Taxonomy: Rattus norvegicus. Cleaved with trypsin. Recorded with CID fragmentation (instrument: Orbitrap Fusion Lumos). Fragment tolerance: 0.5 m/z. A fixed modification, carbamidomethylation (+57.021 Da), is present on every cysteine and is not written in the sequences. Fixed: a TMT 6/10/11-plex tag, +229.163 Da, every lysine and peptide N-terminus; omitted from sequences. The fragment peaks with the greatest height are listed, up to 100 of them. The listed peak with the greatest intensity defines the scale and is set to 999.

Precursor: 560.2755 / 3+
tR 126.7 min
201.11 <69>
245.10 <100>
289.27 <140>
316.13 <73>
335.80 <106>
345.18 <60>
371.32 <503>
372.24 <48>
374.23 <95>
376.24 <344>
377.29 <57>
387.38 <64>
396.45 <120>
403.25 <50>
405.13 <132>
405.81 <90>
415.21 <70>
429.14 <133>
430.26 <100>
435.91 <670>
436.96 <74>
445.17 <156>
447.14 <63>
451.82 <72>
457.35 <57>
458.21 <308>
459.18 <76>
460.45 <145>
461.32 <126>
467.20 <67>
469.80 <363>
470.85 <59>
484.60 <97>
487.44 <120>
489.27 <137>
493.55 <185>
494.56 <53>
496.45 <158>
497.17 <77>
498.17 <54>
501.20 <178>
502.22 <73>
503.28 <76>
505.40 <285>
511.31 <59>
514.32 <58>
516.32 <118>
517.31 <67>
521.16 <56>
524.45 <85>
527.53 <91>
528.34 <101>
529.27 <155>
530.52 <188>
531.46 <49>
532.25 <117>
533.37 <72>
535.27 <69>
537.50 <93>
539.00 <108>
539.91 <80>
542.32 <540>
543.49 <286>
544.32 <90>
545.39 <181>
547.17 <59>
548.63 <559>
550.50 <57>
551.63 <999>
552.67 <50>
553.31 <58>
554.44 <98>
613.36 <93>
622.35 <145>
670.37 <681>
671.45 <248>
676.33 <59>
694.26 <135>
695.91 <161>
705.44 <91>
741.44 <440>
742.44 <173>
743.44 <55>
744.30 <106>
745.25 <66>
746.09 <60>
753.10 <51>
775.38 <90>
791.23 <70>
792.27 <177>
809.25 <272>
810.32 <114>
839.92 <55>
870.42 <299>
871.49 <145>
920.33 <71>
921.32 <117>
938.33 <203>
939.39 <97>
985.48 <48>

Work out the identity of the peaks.
345.18: b1, 371.32: b5++, 405.13: y6++, 435.91: b6++, 458.21: b2, 459.18: b2 iso1, 469.80: y7++, 505.40: y8++, 529.27: a3, 547.17: y4-H2O, 554.44: parent-H2O+++, 613.36: b9-H2O++, 622.35: b9++, 670.37: b4, 671.45: b4 iso1, 694.26: y5, 695.91: b10++, 741.44: b5, 742.44: b5 iso1, 791.23: y6-H2O, 792.27: y6-NH3, 809.25: y6, 810.32: y6 iso1, 870.42: b6, 871.49: b6 iso1, 920.33: y7-H2O, 921.32: y7-NH3, 938.33: y7, 939.39: y7 iso1, 985.48: b7

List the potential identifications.
DLVLAEDEEM(+15.99)NR
Confidence in the match: 0.99

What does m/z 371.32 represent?
What appears at m/z 371.32 is b5++, namely the first 5 residues (DLVLA), charge 2+.